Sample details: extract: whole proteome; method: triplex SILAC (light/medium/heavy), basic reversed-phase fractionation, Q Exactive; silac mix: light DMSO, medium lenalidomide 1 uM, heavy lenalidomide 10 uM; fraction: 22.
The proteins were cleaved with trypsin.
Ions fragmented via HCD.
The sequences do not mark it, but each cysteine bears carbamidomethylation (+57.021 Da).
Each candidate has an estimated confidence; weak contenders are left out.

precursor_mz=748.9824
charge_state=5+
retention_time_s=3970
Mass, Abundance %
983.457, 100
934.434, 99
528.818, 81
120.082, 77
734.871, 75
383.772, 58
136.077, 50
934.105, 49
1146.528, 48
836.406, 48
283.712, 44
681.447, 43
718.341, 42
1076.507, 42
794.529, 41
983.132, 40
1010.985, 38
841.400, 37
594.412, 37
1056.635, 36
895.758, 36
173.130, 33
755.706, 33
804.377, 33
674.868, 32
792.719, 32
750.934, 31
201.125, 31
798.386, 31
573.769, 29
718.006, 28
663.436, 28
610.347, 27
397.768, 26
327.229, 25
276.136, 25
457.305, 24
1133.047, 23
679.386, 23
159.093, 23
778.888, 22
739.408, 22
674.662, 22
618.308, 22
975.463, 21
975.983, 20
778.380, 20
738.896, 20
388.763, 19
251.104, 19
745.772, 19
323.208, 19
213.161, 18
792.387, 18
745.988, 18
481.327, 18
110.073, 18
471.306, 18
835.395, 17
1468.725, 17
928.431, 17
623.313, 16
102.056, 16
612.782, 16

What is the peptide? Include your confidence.
RKPVLSLFDYEQLMAQEHSPPKPSSAGEMSPQR
Est. probability: 0.99

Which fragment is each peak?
{"934.43": "y25+++ isotope", "528.82": "b9++", "120.08": "F immonium", "734.87": "y14++", "136.08": "Y immonium", "934.11": "y25+++", "1146.53": "y11+", "681.45": "b6+", "718.34": "y20+++ isotope", "1076.51": "y20++", "794.53": "b7+", "983.13": "y26+++", "1010.99": "y19++", "841.40": "y23+++", "594.41": "b5+", "1056.64": "b9+", "895.76": "y24+++", "173.13": "int. LS-CO", "755.71": "y21+++", "804.38": "y7+", "674.87": "b11++", "201.13": "int. LS", "798.39": "y22+++", "573.77": "y11++", "718.01": "y20+++", "663.44": "b6-H2O+", "610.35": "b10++", "397.77": "b7++", "1133.05": "y21++", "778.89": "y15++ isotope", "618.31": "y5+", "975.46": "y18++", "778.38": "y15++", "738.90": "b12++", "388.76": "b7-H2O++", "323.21": "int. PPK", "213.16": "int. VL", "481.33": "b4+", "110.07": "H immonium", "471.31": "b8++", "1468.73": "y14+", "102.06": "E immonium"}

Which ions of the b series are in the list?
b4, b5, b6, b7, b8, b9, b10, b11 and b12.